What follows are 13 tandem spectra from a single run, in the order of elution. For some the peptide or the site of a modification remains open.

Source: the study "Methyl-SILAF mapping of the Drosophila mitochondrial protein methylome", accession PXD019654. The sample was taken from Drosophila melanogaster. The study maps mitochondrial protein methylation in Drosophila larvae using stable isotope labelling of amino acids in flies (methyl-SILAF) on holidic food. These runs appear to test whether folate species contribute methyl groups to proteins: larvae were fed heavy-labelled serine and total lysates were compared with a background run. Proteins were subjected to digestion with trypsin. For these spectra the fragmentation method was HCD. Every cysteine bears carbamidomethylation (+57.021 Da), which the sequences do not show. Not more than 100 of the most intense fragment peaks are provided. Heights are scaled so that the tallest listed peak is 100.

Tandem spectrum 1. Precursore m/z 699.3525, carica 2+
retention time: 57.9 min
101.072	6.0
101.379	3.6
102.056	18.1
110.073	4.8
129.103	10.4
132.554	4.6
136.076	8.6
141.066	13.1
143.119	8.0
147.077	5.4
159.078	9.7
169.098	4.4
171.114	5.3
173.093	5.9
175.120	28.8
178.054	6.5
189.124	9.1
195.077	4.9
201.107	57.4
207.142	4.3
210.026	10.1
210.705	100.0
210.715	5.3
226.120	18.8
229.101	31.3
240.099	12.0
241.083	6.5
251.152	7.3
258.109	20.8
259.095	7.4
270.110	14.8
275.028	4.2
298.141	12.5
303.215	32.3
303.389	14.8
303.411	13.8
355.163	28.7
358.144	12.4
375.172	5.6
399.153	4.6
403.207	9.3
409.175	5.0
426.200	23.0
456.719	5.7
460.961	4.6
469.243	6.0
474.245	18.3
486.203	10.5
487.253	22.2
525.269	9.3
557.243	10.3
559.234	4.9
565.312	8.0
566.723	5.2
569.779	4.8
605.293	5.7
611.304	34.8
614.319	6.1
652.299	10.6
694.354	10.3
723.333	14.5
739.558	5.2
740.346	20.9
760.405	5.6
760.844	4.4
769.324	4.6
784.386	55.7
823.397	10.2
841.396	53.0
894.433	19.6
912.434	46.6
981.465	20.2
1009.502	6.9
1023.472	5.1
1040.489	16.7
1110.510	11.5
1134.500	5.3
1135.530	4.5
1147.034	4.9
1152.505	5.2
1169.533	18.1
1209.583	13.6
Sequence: KQTEPAEPQEAVA (moderate, 75%)
Peaks accounted for: [(101.072, "imm. Q"), (102.056, "imm. E"), (171.114, "y(2)-18"), (189.124, "y(2)"), (469.243, "b(4)-18"), (487.253, "b(4)"), (569.779, "b(10)^2"), (605.293, "b(11)^2"), (614.319, "y(6)"), (784.386, "b(7)"), (894.433, "y(9)-17"), (1009.502, "b(9)"), (1023.472, "y(10)-17"), (1040.489, "y(10)"), (1209.583, "b(11)")]

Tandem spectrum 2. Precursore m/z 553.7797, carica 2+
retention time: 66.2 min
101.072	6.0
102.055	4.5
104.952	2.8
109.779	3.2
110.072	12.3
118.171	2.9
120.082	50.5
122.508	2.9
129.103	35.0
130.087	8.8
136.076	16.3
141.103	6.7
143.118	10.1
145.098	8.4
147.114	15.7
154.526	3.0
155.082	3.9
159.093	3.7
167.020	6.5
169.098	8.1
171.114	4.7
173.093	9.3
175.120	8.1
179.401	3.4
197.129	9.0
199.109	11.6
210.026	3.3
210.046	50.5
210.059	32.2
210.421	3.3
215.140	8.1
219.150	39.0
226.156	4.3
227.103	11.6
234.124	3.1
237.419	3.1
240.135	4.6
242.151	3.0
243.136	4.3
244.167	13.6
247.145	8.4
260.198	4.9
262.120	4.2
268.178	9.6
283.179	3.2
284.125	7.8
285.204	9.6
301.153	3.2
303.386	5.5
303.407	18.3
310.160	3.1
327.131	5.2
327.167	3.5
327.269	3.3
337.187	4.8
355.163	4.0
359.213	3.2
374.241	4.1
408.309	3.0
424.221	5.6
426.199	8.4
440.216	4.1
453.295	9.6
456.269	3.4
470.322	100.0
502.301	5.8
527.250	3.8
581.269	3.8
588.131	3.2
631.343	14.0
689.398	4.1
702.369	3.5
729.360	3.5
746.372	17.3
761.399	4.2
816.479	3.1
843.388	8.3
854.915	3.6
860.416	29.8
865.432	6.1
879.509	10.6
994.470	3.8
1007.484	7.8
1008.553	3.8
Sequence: VFNN(+0.98)EQNLK (very high, 98%)
Elemental formula: C48H75N13O17 | Calculated mass: 1105.5404 Da | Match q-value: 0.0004 | From protein: 4-aminobutyrate--2-oxoglutarate transaminase (CG7433-RB, V5RLG1)
Peaks accounted for: [(101.072, "imm. Q"), (102.055, "imm. E"), (120.082, "imm. F"), (129.103, "y(1)-18"), (130.087, "y(1)-17"), (147.114, "y(1)"), (219.150, "a(2)"), (247.145, "b(2)"), (260.198, "y(2)"), (374.241, "y(3)"), (502.301, "y(4)"), (631.343, "y(5)"), (746.372, "y(6)"), (843.388, "y(7)-17"), (860.416, "y(7)"), (1007.484, "y(8)")]

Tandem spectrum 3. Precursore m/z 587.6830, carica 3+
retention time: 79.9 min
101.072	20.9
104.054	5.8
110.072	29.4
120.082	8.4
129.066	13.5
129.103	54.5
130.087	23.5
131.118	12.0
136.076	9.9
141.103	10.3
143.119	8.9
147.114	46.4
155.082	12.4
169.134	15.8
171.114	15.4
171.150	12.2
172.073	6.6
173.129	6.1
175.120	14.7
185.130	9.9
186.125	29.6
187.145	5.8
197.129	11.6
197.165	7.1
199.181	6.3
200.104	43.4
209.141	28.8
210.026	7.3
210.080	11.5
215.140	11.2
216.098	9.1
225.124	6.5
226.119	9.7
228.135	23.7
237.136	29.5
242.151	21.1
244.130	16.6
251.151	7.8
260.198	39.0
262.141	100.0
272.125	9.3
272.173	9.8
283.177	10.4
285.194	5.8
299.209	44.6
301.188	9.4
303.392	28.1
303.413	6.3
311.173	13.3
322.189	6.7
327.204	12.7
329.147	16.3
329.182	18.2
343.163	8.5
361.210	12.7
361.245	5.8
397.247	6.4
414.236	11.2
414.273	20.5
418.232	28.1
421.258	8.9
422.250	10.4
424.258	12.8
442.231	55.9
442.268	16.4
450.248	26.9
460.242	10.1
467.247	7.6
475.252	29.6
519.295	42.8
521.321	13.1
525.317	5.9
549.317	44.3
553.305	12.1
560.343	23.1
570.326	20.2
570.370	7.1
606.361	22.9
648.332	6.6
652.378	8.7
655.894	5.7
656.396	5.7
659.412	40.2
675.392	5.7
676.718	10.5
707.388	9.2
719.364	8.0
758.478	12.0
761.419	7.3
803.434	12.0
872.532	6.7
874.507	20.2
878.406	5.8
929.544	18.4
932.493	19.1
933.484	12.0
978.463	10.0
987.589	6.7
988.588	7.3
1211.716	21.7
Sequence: GAALHVPGKGNVVAQTLK isolated at M+1 (very high, 99%)
Elemental formula: C78H134N24O22 | Calculated mass: 1759.0105 Da | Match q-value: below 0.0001 | From protein: AaRS-interacting multifunctional protein 1 (AIMP1, A1Z7K8)
Peaks accounted for: [(101.072, "a(2)"), (110.072, "imm. H"), (129.066, "b(2)"), (129.103, "y(1)-18"), (130.087, "y(1)-17"), (147.114, "y(1)"), (200.104, "b(3)"), (260.198, "y(2)"), (283.177, "int. PGK"), (322.189, "int. ALH"), (361.245, "y(3)"), (414.236, "int. AQTL"), (421.258, "int. ALHV"), (422.250, "a(5)"), (450.248, "b(5)"), (521.321, "a(6)"), (549.317, "b(6)"), (560.343, "y(5)"), (606.361, "y(12)^2"), (655.894, "y(13)^2"), (656.396, "y(13)^2 13C"), (659.412, "y(6)"), (758.478, "y(7)"), (872.532, "y(8)"), (929.544, "y(9)"), (1211.716, "y(12)")]

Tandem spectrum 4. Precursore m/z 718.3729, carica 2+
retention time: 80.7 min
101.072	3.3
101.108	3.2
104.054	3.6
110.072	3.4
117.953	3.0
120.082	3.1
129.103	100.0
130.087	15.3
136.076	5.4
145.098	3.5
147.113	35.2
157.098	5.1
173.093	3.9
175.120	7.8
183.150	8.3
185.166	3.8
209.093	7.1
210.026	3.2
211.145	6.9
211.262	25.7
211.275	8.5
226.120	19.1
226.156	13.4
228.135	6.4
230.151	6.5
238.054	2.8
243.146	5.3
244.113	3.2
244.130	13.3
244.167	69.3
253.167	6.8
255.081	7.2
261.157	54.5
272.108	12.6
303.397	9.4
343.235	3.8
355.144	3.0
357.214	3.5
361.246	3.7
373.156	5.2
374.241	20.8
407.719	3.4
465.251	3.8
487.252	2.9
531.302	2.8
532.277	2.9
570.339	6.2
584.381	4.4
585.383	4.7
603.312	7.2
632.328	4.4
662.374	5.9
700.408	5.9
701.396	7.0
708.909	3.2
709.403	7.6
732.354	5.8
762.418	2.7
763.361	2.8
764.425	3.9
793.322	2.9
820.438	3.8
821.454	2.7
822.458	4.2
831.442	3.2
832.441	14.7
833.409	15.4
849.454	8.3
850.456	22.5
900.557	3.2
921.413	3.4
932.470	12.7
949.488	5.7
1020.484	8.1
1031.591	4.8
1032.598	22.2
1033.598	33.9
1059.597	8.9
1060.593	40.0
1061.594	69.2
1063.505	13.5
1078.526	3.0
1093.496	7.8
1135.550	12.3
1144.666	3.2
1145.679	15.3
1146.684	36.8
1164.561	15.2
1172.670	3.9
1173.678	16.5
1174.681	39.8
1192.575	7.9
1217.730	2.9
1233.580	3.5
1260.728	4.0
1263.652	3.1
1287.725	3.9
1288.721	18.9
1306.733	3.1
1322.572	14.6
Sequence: ATKGEEFMQAVPK (very high, 99%)
Elemental formula: C63H102N16O20S | Calculated mass: 1434.7177 Da | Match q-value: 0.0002 | From protein: BcDNA.GH02220 (OXA1L, Q9Y171)
Peaks accounted for: [(101.072, "imm. Q"), (101.108, "imm. K"), (104.054, "imm. M"), (120.082, "imm. F"), (129.103, "y(1)-18"), (130.087, "y(1)-17"), (145.098, "a(2)"), (147.113, "y(1)"), (173.093, "b(2)"), (226.156, "y(2)-18"), (244.167, "y(2)"), (343.235, "y(3)"), (487.252, "b(5)"), (632.328, "y(11)^2"), (763.361, "b(7)"), (820.438, "y(7)"), (932.470, "y(8)-17"), (949.488, "y(8)"), (1078.526, "y(9)"), (1093.496, "b(10)"), (1135.550, "y(10)"), (1192.575, "b(11)"), (1263.652, "y(11)")]

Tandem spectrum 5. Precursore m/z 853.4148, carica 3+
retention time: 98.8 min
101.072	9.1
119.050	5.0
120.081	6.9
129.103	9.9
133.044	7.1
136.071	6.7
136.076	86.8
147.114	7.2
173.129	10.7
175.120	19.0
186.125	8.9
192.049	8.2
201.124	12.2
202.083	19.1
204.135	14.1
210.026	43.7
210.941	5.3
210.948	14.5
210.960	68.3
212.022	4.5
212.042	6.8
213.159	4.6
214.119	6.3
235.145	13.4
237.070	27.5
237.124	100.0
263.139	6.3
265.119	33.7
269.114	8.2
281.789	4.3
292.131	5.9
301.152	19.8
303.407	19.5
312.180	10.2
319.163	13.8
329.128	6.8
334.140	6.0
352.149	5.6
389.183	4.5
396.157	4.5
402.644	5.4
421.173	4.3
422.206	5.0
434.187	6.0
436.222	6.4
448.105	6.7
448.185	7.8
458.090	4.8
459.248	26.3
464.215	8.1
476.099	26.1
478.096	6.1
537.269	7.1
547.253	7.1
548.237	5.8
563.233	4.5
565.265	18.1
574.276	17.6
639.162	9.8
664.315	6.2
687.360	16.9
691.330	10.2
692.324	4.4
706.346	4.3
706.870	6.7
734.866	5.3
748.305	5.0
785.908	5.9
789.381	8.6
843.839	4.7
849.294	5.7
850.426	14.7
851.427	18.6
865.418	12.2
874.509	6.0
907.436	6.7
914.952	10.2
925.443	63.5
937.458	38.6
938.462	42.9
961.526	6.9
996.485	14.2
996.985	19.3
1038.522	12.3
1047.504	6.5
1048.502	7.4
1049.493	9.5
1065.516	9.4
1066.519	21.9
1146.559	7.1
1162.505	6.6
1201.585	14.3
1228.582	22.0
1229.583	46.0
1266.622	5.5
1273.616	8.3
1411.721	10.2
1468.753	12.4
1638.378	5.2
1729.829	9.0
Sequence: TYSNVYVCTGPLYLPHKEDDGK isolated at M+2 (very high, 99%)
Elemental formula: C114H170N28O37S | Calculated mass: 2555.2002 Da | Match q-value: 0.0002 | From protein: Endonuclease (EndoG, Q7JXB9)
Peaks accounted for: [(129.103, "y(1)-18"), (133.044, "imm. C(cam)"), (136.076, "imm. Y"), (147.114, "y(1)"), (186.125, "y(2)-18"), (204.135, "y(2)"), (237.124, "a(2)"), (265.119, "b(2)"), (301.152, "y(3)-18"), (319.163, "y(3)"), (334.140, "b(3)-18"), (352.149, "b(3)"), (434.187, "y(4)"), (448.185, "b(4)-18"), (464.215, "int. YSNV"), (537.269, "a(5)"), (547.253, "b(5)-18"), (548.237, "b(5)-17"), (563.233, "y(5)"), (565.265, "b(5)"), (691.330, "y(6)"), (865.418, "y(15)^2"), (907.436, "y(8)-18"), (914.952, "y(16)^2"), (925.443, "y(8)"), (996.485, "y(17)^2"), (996.985, "y(17)^2 13C"), (1038.522, "y(9)"), (1146.559, "y(20)^2"), (1201.585, "y(10)"), (1411.721, "y(12)"), (1468.753, "y(13)"), (1729.829, "y(15)")]

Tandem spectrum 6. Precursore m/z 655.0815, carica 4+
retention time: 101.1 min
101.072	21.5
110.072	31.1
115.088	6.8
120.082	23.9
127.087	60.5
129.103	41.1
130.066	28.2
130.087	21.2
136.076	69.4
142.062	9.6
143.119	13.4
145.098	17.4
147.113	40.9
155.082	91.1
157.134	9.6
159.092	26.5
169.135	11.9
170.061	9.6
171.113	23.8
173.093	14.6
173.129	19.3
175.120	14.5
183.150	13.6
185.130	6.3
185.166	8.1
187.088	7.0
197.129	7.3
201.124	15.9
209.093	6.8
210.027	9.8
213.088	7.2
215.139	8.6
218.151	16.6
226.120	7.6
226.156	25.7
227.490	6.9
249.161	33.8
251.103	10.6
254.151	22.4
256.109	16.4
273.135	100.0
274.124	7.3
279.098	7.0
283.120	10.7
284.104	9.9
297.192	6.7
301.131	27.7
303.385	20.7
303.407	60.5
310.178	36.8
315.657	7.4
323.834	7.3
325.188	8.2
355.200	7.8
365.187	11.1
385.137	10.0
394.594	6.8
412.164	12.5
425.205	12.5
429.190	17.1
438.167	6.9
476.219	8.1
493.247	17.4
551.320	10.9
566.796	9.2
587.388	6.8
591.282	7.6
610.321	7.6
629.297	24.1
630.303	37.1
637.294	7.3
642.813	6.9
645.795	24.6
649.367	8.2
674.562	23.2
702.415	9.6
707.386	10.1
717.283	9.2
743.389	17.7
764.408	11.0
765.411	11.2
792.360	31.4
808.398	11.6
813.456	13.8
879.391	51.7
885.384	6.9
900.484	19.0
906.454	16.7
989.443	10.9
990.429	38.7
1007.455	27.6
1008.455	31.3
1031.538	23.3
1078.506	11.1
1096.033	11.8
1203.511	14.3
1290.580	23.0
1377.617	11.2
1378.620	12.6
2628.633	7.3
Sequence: GPVATPPIKDYVSPDGDYLHQSMK isolated at M+2 (very high, 99%)
Elemental formula: C117H179N29O37S | Calculated mass: 2614.2737 Da | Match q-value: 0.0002 | From protein: Large ribosomal subunit protein mL40 (mRpL40, Q9VGP7)
Peaks accounted for: [(101.072, "imm. Q"), (110.072, "imm. H"), (127.087, "a(2)"), (129.103, "y(1)-18"), (130.087, "y(1)-17"), (136.076, "imm. Y"), (147.113, "y(1)"), (155.082, "b(2)"), (226.156, "a(3)"), (254.151, "b(3)"), (297.192, "a(4)"), (315.657, "y(5)^2"), (325.188, "b(4)"), (365.187, "y(3)"), (385.137, "int. PDGD"), (476.219, "y(4)-17"), (493.247, "y(4)"), (551.320, "int. PPIKD"), (630.303, "y(5)"), (645.795, "y(11)^2"), (743.389, "y(6)"), (906.454, "y(7)"), (1078.506, "y(9)"), (1290.580, "y(11)"), (1377.617, "y(12)"), (1378.620, "y(12) 13C")]

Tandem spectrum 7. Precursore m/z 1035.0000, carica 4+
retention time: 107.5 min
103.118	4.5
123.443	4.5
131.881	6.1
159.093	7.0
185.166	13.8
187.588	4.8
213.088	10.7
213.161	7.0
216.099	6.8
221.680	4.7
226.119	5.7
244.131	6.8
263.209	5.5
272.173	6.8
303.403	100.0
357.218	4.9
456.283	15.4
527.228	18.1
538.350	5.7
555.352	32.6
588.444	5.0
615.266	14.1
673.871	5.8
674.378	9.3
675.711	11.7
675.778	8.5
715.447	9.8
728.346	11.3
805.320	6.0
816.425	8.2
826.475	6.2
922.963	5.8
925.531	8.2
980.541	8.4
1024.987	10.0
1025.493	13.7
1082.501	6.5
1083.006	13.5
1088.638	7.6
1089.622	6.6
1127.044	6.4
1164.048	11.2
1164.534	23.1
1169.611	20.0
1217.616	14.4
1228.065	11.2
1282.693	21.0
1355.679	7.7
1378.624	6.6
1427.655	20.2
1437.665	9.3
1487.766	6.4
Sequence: VLDKVPSSVEDLPDWQYDGSSTYQAHGENSDTTLKPR isolated at M+2 (high, 90%)
Elemental formula: C179H272N48O65 | Calculated mass: 4133.9454 Da | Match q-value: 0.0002 | From protein: Glutamine synthetase 1, mitochondrial (Gs1, P20477)
Peaks accounted for: [(159.093, "imm. W"), (185.166, "a(2)"), (213.161, "b(2)"), (272.173, "y(2)"), (357.218, "int. LDK"), (456.283, "b(4)"), (527.228, "int. PDWQ"), (555.352, "b(5)"), (615.266, "int. PSSVED"), (715.447, "y(6)"), (805.320, "int. PDWQYD"), (826.475, "b(8)"), (925.531, "b(9)"), (1024.987, "y(19)^2"), (1025.493, "y(19)^2 13C"), (1082.501, "y(20)^2"), (1083.006, "y(20)^2 13C"), (1164.048, "y(21)^2"), (1169.611, "b(11)"), (1217.616, "y(11)"), (1228.065, "y(22)^2"), (1282.693, "b(12)"), (1378.624, "y(24)^2")]

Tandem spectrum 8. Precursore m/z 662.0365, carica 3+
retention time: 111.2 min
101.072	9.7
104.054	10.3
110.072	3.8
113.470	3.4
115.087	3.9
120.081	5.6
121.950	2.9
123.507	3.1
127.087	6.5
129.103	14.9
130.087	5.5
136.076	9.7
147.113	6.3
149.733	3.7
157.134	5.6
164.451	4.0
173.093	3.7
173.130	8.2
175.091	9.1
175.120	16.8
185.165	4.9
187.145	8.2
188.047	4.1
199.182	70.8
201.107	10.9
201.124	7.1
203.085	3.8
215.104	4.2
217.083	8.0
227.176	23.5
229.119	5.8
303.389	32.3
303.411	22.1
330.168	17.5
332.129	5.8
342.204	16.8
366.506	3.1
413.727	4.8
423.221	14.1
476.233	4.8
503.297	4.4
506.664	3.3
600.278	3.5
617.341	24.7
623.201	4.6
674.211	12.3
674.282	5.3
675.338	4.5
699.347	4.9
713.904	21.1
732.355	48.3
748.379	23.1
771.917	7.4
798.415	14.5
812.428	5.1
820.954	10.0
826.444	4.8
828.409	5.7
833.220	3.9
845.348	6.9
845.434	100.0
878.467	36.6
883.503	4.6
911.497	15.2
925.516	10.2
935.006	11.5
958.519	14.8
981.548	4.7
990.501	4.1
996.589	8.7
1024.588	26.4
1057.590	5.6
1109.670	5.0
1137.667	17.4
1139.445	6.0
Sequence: LLDVDNRVVLPMNSQIR isolated at M+2 (very high, 99%)
Elemental formula: C85H148N26O26S | Calculated mass: 1981.0779 Da | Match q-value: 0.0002
Peaks accounted for: [(101.072, "imm. Q"), (104.054, "imm. M"), (175.120, "y(1)"), (199.182, "a(2)"), (201.124, "int. LD-28"), (215.104, "int. DV"), (227.176, "b(2)"), (229.119, "int. LD"), (342.204, "b(3)"), (413.727, "b(7)^2"), (423.221, "y(7)^2"), (503.297, "y(4)"), (617.341, "y(5)"), (713.904, "y(12)^2"), (748.379, "y(6)"), (820.954, "y(14)^2"), (826.444, "b(7)"), (828.409, "y(7)-17"), (845.434, "y(7)"), (878.467, "y(15)^2"), (925.516, "b(8)"), (935.006, "y(16)^2"), (958.519, "y(8)"), (996.589, "a(9)"), (1024.588, "b(9)"), (1057.590, "y(9)"), (1109.670, "a(10)"), (1137.667, "b(10)")]

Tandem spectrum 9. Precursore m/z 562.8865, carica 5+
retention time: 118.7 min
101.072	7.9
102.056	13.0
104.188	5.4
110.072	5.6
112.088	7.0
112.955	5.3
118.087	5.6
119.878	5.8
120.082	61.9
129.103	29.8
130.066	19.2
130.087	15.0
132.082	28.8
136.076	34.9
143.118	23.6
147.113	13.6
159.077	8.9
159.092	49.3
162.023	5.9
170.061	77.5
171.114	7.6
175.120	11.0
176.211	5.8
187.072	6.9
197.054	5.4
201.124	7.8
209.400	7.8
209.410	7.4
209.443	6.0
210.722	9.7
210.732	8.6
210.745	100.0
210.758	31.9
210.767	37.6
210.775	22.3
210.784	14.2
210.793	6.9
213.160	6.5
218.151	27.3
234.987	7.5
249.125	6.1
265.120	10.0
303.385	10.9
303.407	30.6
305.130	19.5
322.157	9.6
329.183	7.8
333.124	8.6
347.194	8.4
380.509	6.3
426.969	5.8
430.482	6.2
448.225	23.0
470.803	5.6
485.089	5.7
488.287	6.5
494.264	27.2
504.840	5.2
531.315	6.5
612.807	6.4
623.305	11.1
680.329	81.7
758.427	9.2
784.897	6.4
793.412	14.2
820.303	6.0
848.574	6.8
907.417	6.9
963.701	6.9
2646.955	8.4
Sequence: WYETVREELGPHYKEVLGEFEAK isolated at M+1 (high, 90%)
Elemental formula: C130H189N31O39 | Calculated mass: 2808.3759 Da | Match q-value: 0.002
Peaks accounted for: [(102.056, "imm. E"), (110.072, "imm. H"), (112.088, "imm. R-17"), (120.082, "imm. F"), (129.103, "y(1)-18"), (130.087, "y(1)-17"), (136.076, "imm. Y"), (147.113, "y(1)"), (159.092, "imm. W"), (201.124, "y(2)-17"), (218.151, "y(2)"), (322.157, "a(2)"), (329.183, "y(3)-18"), (347.194, "y(3)"), (494.264, "y(4)"), (623.305, "y(5)"), (680.329, "y(6)"), (793.412, "y(7)")]

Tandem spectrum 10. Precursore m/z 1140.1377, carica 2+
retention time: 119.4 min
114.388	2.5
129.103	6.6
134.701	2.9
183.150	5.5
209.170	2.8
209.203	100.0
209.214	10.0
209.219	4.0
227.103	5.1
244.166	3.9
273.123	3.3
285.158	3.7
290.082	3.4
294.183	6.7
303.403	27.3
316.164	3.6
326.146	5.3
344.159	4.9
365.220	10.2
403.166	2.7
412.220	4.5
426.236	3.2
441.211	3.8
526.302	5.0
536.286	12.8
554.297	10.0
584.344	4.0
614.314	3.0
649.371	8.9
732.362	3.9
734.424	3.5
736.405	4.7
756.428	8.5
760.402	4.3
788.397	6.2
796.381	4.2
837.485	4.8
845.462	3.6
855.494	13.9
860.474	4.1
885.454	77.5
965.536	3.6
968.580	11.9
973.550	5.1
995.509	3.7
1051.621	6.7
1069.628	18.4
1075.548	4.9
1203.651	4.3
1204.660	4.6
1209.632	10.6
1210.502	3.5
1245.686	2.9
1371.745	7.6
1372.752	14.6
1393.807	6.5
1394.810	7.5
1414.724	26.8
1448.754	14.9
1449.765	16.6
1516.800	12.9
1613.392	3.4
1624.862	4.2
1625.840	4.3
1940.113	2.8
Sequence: LKEAAATAVLTPVQPPVAGNLSM isolated at M+1 (high, 90%)
Elemental formula: C101H172N26O31S | Calculated mass: 2277.2403 Da | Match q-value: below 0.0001 | From protein: Mitochondrial import inner membrane translocase subunit Tim10B (Tim9b, Q9Y0V3)
Peaks accounted for: [(285.158, "int. GNL"), (294.183, "int. PPV"), (365.220, "int. PPVA"), (426.236, "int. TPVQ"), (536.286, "int. PPVAGN"), (584.344, "b(6)"), (756.428, "b(8)"), (788.397, "y(8)"), (837.485, "b(9)-18"), (855.494, "b(9)"), (885.454, "y(9)"), (968.580, "b(10)"), (995.509, "y(10)-18"), (1051.621, "b(11)-18"), (1069.628, "b(11)"), (1209.632, "y(12)"), (1393.807, "b(14)"), (1394.810, "b(14) 13C")]

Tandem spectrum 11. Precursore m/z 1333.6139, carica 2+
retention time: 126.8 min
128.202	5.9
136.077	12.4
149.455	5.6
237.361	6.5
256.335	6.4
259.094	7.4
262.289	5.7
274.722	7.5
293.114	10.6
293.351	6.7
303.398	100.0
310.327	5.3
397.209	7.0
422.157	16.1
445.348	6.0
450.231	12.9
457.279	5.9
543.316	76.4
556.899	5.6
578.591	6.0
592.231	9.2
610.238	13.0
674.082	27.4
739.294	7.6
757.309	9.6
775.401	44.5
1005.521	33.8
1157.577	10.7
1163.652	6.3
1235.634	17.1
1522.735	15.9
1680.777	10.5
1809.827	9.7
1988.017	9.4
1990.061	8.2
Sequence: STYEEFVEGTGSFEEDTTLPEGLK isolated at M+1 (high, 90%)
Elemental formula: C117H173N25O46 | Calculated mass: 2664.1967 Da | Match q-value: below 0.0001 | From protein: AFG3 like matrix AAA peptidase subunit 2, isoform A (Afg3l2, Q8T4G5)
Peaks accounted for: [(136.077, "imm. Y"), (397.209, "int. LPEG"), (422.157, "int. YEE"), (543.316, "y(5)"), (592.231, "b(5)-18"), (610.238, "b(5)"), (739.294, "b(6)-18"), (757.309, "b(6)"), (1522.735, "y(14)"), (1809.827, "y(17)")]

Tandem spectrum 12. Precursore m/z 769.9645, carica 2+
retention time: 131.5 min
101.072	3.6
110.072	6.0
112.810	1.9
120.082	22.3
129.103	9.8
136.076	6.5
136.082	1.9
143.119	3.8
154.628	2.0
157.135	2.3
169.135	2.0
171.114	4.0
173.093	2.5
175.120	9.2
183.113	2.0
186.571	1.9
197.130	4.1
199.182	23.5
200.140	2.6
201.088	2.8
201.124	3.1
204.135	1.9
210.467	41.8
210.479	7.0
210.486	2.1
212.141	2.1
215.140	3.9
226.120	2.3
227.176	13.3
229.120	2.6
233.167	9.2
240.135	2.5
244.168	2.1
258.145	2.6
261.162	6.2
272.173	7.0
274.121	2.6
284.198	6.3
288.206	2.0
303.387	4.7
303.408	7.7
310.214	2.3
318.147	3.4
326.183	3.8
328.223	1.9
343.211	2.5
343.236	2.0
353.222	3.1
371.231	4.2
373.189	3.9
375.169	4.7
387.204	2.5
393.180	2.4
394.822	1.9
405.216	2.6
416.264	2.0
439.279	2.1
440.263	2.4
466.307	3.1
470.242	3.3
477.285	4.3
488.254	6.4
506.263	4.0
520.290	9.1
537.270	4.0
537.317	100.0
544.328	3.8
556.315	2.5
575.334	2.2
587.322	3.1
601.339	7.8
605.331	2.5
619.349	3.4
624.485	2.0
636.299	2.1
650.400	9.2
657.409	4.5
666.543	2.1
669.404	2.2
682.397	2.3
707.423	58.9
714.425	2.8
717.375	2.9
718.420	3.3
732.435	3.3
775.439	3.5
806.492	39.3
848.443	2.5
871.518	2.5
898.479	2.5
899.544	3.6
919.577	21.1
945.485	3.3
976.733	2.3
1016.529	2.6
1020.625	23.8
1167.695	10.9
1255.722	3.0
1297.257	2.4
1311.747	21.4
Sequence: LLGSFTLVGIPPAPR isolated at M+1 (very high, 99%)
Elemental formula: C73H120N18O18 | Calculated mass: 1536.9028 Da | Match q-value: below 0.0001 | From protein: Heat shock 70 kDa protein cognate 5 (Hsc70-5, P29845)
Peaks accounted for: [(120.082, "imm. F"), (143.119, "int. LG-28"), (171.114, "int. LG"), (175.120, "y(1)"), (197.130, "int. TL-18"), (199.182, "a(2)"), (215.140, "int. TL"), (227.176, "b(2)"), (240.135, "int. LGS-18"), (258.145, "int. LGS"), (272.173, "y(2)"), (284.198, "b(3)"), (326.183, "y(3)-17"), (343.211, "y(3)"), (343.236, "a(4)"), (353.222, "b(4)-18"), (371.231, "b(4)"), (393.180, "int. GSFT"), (405.216, "int. LGSF"), (440.263, "y(4)"), (520.290, "y(5)-17"), (537.317, "y(5)"), (601.339, "b(6)-18"), (619.349, "b(6)"), (650.400, "y(6)"), (707.423, "y(7)"), (714.425, "b(7)-18"), (732.435, "b(7)"), (806.492, "y(8)"), (919.577, "y(9)"), (1020.625, "y(10)"), (1167.695, "y(11)"), (1311.747, "y(13)")]

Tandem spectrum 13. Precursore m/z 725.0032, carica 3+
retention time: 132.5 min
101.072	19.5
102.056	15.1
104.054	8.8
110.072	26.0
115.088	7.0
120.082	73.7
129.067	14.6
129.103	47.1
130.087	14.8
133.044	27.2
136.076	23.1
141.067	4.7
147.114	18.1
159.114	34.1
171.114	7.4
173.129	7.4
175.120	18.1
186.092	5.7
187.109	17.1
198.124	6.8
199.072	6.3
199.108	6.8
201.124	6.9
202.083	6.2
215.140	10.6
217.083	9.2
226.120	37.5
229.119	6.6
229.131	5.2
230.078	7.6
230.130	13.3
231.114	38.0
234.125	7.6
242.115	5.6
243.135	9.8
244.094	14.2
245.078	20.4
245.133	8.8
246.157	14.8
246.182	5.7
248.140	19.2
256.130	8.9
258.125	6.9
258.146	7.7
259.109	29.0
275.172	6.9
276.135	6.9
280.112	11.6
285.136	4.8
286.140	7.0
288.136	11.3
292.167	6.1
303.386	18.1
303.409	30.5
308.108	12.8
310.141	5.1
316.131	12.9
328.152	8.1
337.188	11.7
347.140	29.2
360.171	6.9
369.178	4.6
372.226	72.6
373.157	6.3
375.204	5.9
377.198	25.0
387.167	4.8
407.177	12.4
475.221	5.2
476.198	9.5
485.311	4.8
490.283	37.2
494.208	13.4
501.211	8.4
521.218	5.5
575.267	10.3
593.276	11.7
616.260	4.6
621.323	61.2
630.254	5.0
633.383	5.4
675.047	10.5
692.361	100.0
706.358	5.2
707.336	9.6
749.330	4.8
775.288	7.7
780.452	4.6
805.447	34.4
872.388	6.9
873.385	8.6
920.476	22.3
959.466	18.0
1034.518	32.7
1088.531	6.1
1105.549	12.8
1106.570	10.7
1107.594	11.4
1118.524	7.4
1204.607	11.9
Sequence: SVCFVNSGSEANDLAMLMAR isolated at M+1 (high, 85%); SVCFVN(+0.98)SGSEANDLAMLMAR (very low, 10%)
Either deamidation, or the instrument picked a heavier isotope.
Elemental formula: C89H146N26O31S3 | Calculated mass: 2170.9809 Da | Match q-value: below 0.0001
Peaks accounted for (best match): [(102.056, "imm. E"), (104.054, "imm. M"), (120.082, "imm. F"), (133.044, "imm. C(cam)"), (159.114, "a(2)"), (175.120, "y(1)"), (187.109, "b(2)"), (229.131, "y(2)-17"), (246.157, "y(2)"), (347.140, "b(3)"), (360.171, "y(3)-17"), (377.198, "y(3)"), (407.177, "int. VCF"), (476.198, "b(4)-18"), (490.283, "y(4)"), (494.208, "b(4)"), (521.218, "int. CFVN"), (575.267, "b(5)-18"), (593.276, "b(5)"), (621.323, "y(5)"), (692.361, "y(6)"), (805.447, "y(7)"), (920.476, "y(8)"), (1034.518, "y(9)"), (1088.531, "y(10)-17"), (1105.549, "y(10)")]